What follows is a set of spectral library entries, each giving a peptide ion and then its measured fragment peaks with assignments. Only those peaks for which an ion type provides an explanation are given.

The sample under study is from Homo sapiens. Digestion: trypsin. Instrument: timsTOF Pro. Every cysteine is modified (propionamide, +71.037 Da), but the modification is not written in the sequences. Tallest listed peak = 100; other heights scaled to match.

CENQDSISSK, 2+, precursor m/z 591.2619
- 276.103 29 = a2+
- 304.095 17 = b2+
- 321.177 43 = y3+
- 358.138 8 = int NQD
- 418.143 22 = b3+
- 434.262 19 = y4+
- 444.209 7 = int QDSI
- 445.168 7 = int NQDS
- 521.296 36 = y5+
- 529.175 7 = b4-NH3+
- 546.198 9 = b4+
- 582.746 8 = precursor-NH3++
- 636.323 49 = y6+
- 747.358 24 = y7-NH3+
- 764.382 31 = y7+
- 861.404 27 = y8-NH3+
- 878.424 100 = y8+
- 989.454 11 = y9-H2O+
- 990.436 15 = y9-NH3+
- 1007.467 24 = y9+
Confidence in the match: confident, 99%

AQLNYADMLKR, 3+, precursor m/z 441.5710
- 278.113 10 = int NY
- 331.690 7 = y5++
- 391.196 9 = int LNY
- 416.300 8 = y3+
- 547.341 36 = y4+
- 562.296 12 = y9++
- 644.358 10 = y5-H2O+
- 662.369 81 = y5+
- 733.401 100 = y6+
- 896.461 31 = y7+
- 1010.503 14 = y8+
Confidence in the match: confident, 99%